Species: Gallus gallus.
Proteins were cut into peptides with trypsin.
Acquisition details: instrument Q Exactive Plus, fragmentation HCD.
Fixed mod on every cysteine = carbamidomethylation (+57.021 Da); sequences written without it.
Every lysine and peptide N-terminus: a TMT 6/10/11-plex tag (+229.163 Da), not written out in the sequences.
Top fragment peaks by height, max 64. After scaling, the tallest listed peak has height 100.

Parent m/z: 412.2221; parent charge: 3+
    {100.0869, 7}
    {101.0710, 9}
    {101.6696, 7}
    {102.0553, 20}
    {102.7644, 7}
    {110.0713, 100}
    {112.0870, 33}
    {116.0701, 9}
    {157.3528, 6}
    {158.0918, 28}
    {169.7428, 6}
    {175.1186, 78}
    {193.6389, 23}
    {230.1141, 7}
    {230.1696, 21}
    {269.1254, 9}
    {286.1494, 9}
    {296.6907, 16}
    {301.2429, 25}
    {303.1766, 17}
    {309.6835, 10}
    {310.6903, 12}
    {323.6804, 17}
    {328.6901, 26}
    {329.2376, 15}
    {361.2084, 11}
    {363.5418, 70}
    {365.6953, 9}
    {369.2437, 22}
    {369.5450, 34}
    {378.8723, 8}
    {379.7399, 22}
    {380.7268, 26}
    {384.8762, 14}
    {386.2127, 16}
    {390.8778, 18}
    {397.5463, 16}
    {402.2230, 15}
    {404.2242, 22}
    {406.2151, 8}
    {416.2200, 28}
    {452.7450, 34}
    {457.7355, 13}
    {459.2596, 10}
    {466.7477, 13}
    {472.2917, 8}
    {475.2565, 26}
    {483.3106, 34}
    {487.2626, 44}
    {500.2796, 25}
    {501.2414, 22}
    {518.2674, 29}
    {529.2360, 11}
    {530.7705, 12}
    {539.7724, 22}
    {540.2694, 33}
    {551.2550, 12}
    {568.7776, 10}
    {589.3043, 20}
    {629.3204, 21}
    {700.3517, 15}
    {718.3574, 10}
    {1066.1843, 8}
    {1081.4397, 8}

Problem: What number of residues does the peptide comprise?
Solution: 8 residues.

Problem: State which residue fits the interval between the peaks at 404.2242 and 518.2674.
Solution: A residue mass of 114.0429, that of asparagine (N), matches the observed gap of 114.0432.

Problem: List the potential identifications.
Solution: RMEANTQR, confident, 99%

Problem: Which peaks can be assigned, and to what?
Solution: y1 175.12, y2 303.18, y3 404.22, y4 518.27, y5 589.30, b1^2 193.64, b3^2 323.68, b5^2 416.22, b6^2 466.75, b7^2 530.77, y1-NH3 158.09, y2-NH3 286.15, y3-H2O 386.21, y4-NH3 501.24, b2-NH3 500.28, b3-NH3 629.32, b6-H2O^2 457.74, precursor-H2O^3 406.22, immonium Q 101.07, immonium E 102.06, immonium R-NH3 112.09, intact tag 230.17

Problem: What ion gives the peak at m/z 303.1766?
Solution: m/z 303.1766, ion y2, the last 2 residues (QR), charge 1+.

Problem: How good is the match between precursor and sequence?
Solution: Theoretical m/z 412.2223; mass error -0.5 ppm.

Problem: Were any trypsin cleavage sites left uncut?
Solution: Missed after R1; count 1.